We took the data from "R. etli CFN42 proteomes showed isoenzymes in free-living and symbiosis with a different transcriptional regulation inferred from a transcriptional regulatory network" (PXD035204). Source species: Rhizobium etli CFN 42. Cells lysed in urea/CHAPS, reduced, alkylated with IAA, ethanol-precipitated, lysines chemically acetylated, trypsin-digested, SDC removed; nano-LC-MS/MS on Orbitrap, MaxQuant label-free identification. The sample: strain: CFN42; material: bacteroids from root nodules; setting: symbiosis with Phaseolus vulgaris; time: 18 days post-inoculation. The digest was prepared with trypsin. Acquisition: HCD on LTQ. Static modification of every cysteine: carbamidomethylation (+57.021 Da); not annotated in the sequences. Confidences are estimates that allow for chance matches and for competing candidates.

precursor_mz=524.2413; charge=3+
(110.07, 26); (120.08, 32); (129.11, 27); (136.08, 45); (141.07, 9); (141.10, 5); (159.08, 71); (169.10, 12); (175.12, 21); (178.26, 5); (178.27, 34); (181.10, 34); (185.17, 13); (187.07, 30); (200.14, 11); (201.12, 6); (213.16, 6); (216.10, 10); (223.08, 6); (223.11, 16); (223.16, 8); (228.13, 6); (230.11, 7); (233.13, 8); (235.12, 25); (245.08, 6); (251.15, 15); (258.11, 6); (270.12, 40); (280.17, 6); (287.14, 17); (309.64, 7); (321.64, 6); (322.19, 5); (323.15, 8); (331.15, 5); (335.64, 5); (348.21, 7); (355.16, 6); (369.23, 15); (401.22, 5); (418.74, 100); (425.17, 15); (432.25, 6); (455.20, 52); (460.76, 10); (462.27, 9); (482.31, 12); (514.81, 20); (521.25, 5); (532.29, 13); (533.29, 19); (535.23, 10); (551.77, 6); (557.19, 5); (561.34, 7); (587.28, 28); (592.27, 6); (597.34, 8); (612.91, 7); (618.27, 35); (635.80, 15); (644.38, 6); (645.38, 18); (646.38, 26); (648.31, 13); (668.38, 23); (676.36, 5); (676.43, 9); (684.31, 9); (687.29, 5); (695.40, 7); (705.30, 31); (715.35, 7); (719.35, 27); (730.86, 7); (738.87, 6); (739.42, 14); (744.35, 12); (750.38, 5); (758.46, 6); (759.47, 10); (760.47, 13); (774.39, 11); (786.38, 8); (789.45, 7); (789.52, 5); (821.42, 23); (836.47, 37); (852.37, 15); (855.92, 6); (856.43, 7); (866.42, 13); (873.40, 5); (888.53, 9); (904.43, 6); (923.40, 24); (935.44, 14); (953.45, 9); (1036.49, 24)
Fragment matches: {"270.12": "y2", "455.20": "y4", "618.27": "y5", "309.64": "y5 2+", "705.30": "y6", "852.37": "y7", "923.40": "y8", "1036.49": "y9", "635.80": "y11 2+", "187.07": "b2", "535.23": "b5", "648.31": "b6", "719.35": "b7", "866.42": "b8", "953.45": "b9", "587.28": "b11 2+", "687.29": "y6-H2O", "684.31": "y12-NH3 2+", "935.44": "b9-H2O", "159.08": "a2", "322.19": "internal HLA", "323.15": "internal GQH", "348.21": "internal PHL", "110.07": "immonium H", "120.08": "immonium F", "136.08": "immonium Y"}
Hits: {"DANPHLAFSYGQHN": "99%"}
Calculated monoisotopic mass: 1569.6961 Da
Intensity explained: 40%
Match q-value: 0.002
Protein: Cytochrome p450 monooxygenase protein (RHE_PD00252, Q8KLD9)
Protein's organism: Rhizobium etli
Observed mass: 1569.702 Da
Cleavage: one end was not made by the enzyme
Order not fixed by the main ion series: D1-A2, P4-H5, H13-N14